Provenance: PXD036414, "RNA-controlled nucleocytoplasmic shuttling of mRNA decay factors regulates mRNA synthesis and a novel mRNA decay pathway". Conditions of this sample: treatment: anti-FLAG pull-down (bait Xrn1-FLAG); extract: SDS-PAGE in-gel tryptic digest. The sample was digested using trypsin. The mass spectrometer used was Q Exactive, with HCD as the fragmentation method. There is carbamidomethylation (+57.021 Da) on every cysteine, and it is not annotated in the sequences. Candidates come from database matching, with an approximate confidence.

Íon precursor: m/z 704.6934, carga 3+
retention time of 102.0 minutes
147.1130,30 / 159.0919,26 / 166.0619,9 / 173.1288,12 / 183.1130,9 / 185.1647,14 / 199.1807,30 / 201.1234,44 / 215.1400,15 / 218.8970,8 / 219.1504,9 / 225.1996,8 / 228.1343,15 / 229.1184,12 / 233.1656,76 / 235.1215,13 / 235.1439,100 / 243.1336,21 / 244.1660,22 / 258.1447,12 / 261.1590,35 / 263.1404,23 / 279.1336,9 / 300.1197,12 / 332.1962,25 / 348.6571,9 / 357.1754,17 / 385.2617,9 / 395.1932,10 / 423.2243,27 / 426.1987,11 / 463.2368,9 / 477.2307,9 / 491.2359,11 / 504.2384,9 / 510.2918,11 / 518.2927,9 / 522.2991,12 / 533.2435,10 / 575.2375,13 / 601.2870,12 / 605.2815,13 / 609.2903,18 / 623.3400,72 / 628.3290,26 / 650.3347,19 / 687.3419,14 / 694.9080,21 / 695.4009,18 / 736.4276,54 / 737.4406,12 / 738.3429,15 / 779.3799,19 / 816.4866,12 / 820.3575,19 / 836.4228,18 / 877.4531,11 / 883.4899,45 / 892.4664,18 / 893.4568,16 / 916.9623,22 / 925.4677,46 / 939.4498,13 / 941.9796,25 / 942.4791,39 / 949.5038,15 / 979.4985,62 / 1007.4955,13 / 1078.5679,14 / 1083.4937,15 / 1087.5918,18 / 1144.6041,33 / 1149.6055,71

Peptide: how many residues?
Its length is 18 residues.

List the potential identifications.
* VYPHQQNTGGFFITVFEK - 99%

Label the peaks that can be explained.
147.11 → y1
235.14 → a2
258.14 → y2-H2O
263.14 → b2
332.20 → a3
423.22 → y3
491.24 → internal PHQQ
504.24 → b9-H2O^2+
522.30 → y4
533.24 → b10-NH3^2+
605.28 → internal PHQQN
623.34 → y5
736.43 → y6
836.42 → b15-H2O^2+
883.49 → y7
916.96 → y16-NH3^2+
925.47 → y16^2+
1087.59 → y9
1144.60 → y10
Looks chimeric with: FIAVSLESDSLTK (2+, m/z 705.38): b2 261.16, y6 650.33, y7 779.38, y8 892.47, y9 979.50, y10 1078.57, y11 1149.61